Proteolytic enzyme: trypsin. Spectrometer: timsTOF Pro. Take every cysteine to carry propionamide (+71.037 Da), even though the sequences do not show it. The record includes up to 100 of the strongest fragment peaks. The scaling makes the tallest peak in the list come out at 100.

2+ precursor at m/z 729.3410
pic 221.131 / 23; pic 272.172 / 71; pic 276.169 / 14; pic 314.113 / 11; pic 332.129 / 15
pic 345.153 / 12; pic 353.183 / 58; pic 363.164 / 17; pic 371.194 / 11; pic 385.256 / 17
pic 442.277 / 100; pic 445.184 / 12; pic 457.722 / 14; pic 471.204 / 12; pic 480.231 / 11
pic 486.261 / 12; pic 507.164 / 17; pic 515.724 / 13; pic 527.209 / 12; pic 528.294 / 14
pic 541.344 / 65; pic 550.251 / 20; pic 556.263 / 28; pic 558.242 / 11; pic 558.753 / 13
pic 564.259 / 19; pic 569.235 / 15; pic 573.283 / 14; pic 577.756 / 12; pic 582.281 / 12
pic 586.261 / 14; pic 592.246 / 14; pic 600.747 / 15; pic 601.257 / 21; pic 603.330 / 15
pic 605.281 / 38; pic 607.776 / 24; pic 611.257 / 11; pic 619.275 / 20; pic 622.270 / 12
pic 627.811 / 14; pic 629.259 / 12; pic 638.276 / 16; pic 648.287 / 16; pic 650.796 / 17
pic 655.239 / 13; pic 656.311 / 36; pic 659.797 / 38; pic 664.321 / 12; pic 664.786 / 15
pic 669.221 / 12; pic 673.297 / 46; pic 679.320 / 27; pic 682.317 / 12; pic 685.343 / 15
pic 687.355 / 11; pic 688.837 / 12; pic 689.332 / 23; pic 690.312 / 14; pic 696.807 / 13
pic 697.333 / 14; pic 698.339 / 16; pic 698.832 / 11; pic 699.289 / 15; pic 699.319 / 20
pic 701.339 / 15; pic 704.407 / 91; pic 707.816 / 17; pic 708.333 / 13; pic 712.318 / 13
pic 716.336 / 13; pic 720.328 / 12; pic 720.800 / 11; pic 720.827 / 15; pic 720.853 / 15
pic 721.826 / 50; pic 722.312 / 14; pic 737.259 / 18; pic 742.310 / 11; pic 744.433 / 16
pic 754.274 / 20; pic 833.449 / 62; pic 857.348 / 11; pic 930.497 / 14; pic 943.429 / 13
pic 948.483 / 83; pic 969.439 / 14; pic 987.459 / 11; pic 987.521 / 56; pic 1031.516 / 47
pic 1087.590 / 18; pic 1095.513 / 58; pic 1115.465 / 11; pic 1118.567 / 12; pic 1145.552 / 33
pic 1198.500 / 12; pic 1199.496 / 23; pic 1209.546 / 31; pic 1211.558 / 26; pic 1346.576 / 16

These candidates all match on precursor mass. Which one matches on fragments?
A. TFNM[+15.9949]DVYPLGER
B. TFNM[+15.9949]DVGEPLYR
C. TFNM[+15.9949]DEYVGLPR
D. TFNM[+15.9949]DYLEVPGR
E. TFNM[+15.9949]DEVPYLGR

C, peptide TFNM[+15.9949]DEYVGLPR.

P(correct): 0.99
Matched peaks: 221.131 a2; 272.172 y2; 345.153 b3-H2O; 363.164 b3; 385.256 y3; 442.277 y4; 541.344 y5; 573.283 y10-CH4SO 2+; 605.281 y10 2+; 704.407 y6; 720.328 p-H2O 2+; 720.827 p-NH3 2+; 754.274 b6; 833.449 y7; 948.483 y8; 1031.516 y9-CH4SO; 1095.513 y9; 1145.552 y10-CH4SO; 1209.546 y10